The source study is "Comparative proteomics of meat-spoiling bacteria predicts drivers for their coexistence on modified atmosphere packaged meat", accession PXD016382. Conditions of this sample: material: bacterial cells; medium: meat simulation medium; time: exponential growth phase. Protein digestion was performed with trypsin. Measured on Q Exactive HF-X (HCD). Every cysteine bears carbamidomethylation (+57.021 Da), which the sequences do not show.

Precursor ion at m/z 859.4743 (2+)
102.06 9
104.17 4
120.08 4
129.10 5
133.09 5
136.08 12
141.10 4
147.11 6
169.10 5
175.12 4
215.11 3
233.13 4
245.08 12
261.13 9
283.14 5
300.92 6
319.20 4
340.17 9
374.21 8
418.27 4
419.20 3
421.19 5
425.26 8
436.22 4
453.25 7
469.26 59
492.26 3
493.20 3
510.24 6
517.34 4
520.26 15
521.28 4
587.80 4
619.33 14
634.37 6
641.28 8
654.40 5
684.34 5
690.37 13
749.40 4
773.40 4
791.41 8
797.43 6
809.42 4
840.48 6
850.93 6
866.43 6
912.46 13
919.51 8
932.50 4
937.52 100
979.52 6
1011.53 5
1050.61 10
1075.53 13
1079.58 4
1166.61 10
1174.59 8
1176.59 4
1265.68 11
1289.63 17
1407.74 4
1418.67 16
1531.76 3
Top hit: PANGIVSFIDSVEELK
Est. probability: 0.90
Formula: C77H124N18O26
Theoretical neutral mass: 1716.8934 Da
Error: +23.6 ppm
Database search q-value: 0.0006
Protein match: Cell shape-determining protein MreC (mreC, A0A5F0MS29)
Location: 55-70
Protein's organism: Carnobacterium divergens
Observed mass: 1716.934 Da
Order taken from the database: P1-A2, I9-L15
Matched peaks: immonium E (102.06); immonium F (120.08); y1-18 (129.10); a2 (141.10); y1 (147.11); b2 (169.10); b3 (283.14); b4 (340.17); a5 (425.26); b5-17 (436.22); b5 (453.25); y8 (932.50); y9 (1079.58); y10 (1166.61); y11 (1265.68)